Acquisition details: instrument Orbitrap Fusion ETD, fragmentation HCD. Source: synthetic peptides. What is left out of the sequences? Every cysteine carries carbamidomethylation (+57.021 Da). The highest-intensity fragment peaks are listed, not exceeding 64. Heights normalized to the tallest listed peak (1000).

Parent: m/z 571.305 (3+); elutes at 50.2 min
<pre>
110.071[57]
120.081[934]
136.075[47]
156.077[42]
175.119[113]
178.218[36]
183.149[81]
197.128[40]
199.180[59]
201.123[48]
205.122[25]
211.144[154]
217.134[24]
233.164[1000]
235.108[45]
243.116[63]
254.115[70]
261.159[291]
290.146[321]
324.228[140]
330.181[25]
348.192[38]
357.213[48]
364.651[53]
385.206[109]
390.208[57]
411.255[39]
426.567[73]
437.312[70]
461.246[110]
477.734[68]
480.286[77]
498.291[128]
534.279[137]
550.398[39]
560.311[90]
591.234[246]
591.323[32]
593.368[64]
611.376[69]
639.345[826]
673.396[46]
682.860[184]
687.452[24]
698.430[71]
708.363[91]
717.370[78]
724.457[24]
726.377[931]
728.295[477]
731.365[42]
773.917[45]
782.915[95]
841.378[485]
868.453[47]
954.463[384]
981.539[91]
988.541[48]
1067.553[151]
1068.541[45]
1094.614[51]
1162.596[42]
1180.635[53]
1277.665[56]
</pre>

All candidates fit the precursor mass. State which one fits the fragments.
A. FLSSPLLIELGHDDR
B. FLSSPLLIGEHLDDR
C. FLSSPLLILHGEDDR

C. Matched b and y ions by option: 15 for A, 15 for B and 17 for C.

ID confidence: 0.99
Assignments: 110.071 = imm H, 120.081 = imm F, 175.119 = y1, 183.149 = internal PL-CO, 201.123 = internal LS, 211.144 = internal PL, 233.164 = a2, 261.159 = b2, 290.146 = y2, 324.228 = internal PLL, 330.181 = b3-H2O, 348.192 = b3, 364.651 = y6 2+, 385.206 = internal LSSP, 411.255 = internal SPLL, 437.312 = internal PLLI, 477.734 = y8 2+, 534.279 = y9 2+, 550.398 = internal PLLIL, 591.234 = y5, 639.345 = y11 2+, 682.860 = y12 2+, 687.452 = internal PLLILH, 717.370 = y13-H2O 2+, 726.377 = y13 2+, 728.295 = y6, 773.917 = y14-H2O 2+, 782.915 = y14 2+, 841.378 = y7, 954.463 = y8, 1067.553 = y9, 1068.541 = y9 M+1, 1180.635 = y10